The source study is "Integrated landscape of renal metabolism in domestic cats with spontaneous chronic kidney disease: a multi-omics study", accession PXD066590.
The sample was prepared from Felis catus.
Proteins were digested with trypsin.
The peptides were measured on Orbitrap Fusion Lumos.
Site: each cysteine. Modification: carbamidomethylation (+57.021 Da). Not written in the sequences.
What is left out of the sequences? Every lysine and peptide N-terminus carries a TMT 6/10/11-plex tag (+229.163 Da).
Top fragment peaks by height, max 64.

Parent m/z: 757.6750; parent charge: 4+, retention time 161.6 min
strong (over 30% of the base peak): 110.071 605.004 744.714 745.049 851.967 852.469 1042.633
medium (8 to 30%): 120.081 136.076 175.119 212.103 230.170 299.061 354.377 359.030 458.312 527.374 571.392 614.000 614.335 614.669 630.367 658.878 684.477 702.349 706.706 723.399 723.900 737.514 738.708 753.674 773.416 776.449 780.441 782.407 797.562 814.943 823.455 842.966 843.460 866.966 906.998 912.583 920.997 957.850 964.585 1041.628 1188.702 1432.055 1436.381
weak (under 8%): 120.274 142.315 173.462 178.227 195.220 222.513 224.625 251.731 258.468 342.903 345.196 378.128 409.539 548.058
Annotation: [(852.469, "b12++ isotope"), (110.071, "Imm-H"), (851.967, "b12++"), (1188.702, "y10+"), (1041.628, "y9+"), (912.583, "y8+"), (723.900, "b9++ isotope"), (614.669, "b13+++ 2nd isotope"), (702.349, "b4+"), (120.081, "Imm-F"), (797.562, "y7+"), (684.477, "y6+"), (723.399, "b9++"), (571.392, "y5+"), (843.460, "b12-NH3++"), (614.335, "b13+++ isotope"), (630.367, "b7++"), (230.170, "whole tag"), (823.455, "b11++"), (842.966, "b12-H2O++"), (458.312, "y4+"), (175.119, "y1+"), (614.000, "b13+++"), (658.878, "b8++"), (814.943, "b11-NH3++"), (345.196, "b1+")]
Suggested sequence: DIEDSIKGELSGHFEDLLLAIVR (prob. 99%)
Modifications: only the fixed ones | Molecular formula: C130[13C]8H225N31[15N]2O42 | Mass error: +0.5 ppm | Intensity explained: 48% | Backbone bonds with an ion: 15 of 22 | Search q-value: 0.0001 | From protein: Annexin (ANXA3, A0ABI7Z9A7) | Location: 369-391 | Taxon: Felis catus | Observed mass: 3026.671 Da | Stretches of unproven order: I2-D4, S5-K7, L10-S11, A20-V22